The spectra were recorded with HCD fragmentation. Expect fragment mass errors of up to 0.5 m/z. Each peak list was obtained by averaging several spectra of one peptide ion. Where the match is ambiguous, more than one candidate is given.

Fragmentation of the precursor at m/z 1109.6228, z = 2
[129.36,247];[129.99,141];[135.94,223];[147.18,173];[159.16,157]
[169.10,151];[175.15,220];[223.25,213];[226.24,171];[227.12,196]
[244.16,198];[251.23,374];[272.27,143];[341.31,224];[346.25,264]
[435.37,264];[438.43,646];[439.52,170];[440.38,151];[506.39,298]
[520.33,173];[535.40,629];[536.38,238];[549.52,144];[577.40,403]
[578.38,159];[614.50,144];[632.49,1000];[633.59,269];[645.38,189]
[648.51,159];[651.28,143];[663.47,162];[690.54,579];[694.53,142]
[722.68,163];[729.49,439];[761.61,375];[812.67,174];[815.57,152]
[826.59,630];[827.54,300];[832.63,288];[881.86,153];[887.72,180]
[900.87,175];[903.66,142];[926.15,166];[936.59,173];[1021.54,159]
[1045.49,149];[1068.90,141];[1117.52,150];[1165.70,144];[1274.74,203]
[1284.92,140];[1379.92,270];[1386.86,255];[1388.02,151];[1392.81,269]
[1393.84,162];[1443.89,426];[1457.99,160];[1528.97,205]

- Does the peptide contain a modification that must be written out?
  No, there is none to report.

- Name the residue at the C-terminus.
  Lysine, written K.

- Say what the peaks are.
  y1 = 147.18, a2 = 223.25, y2-H2O = 226.24, y2 = 244.16, b2 = 251.23, y3 = 341.31, b3-H2O = 346.25, b4 = 435.37, y4 = 438.43, y4 iso1 = 439.52, b5 = 506.39, y5 = 535.40, y5 iso1 = 536.38, a6 = 549.52, b6 = 577.40, b6 iso1 = 578.38, y6-H2O = 614.50, y6 = 632.49, y6 iso1 = 633.59, b7 = 690.54, y7 = 729.49, b8 = 761.61, y16-H2O++ = 812.67, b9-NH3 = 815.57, y8 = 826.59, y8 iso1 = 827.54, b9 = 832.63, b12 = 1165.70, y13 = 1386.86, y13 iso1 = 1388.02, b14 = 1392.81, b14 iso1 = 1393.84, y14 = 1457.99, y15 = 1528.97

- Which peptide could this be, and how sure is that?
  1. HLIAAALAAGEFNLPPPPPPPK, probability 0.99

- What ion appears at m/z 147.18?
  You are looking at y1 at m/z 147.18, which corresponds to the last residue (K), charge 1+.

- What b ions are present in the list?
  b2, b4, b5, b6, b7, b8, b9, b12 and b14.

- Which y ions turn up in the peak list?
  y1, y2, y3, y4, y5, y6, y7, y8, y13, y14 and y15.

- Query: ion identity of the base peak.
  The identity of the m/z 632.49 peak is y6: the last 6 residues (PPPPPK), charge 1+.